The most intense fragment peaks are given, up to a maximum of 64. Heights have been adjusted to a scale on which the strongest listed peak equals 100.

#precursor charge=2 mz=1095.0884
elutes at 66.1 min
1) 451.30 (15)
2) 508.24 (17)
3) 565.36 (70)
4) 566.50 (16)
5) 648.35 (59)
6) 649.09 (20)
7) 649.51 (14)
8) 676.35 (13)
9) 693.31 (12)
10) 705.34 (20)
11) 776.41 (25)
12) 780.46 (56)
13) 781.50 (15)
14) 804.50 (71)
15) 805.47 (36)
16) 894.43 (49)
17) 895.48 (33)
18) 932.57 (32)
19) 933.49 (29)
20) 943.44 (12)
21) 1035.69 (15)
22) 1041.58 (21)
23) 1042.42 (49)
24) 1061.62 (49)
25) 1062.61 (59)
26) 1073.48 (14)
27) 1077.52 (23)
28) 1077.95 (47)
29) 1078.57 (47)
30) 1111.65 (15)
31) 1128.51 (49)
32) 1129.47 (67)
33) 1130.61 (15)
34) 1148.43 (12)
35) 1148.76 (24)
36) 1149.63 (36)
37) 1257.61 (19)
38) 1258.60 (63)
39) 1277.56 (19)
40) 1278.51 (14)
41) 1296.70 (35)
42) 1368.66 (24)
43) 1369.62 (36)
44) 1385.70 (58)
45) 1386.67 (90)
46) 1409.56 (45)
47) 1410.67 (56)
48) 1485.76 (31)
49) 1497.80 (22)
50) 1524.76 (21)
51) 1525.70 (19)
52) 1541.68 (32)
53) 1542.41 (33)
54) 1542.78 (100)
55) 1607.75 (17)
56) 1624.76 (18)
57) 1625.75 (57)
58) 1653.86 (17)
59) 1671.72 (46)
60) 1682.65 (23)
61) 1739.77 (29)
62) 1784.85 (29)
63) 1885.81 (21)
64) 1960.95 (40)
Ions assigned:
451.30	y1
508.24	y2
565.36	y3
780.46	y5
894.43	y6
1041.58	y7
1128.51	y8
1257.61	y9
1385.70	y10
1541.68	y12
648.35	b3
705.34	b4
804.50	b5
932.57	b6
1061.62	b7
1624.76	b12
676.35	y4-NH3
1111.65	y8-NH3
1368.66	y10-NH3
1524.76	y12-NH3
1607.75	b12-NH3
776.41	a5
693.31	y4 or y10^2
1653.86	a13 or y13-NH3
566.50	y3+i
781.50	y5+i
805.47	b5+i
895.48	y6+i
1525.70	y12-NH3+i
Assignment: (tmtpro)-TLEGVQESFNSQGGK(tmtpro)
Confidence: confident
Modified residues: a TMTpro tag on the N-terminus and a TMTpro tag on K15; Monoisotopic mass: 2188.1621 Da; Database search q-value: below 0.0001; Source protein: Catalase-peroxidase (katG, A0A291Q0V3); Protein's organism: Streptomyces formicae

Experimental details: The sample was sourced from Streptomyces formicae. Conditions of this sample: material: whole-cell biomass; medium: SFM agar; time: 5 days growth. Cleaved with trypsin. For these measurements the instrument was Orbitrap Eclipse and fragmentation was done by CID. Fragment masses are of low resolution, good to about 0.5 m/z.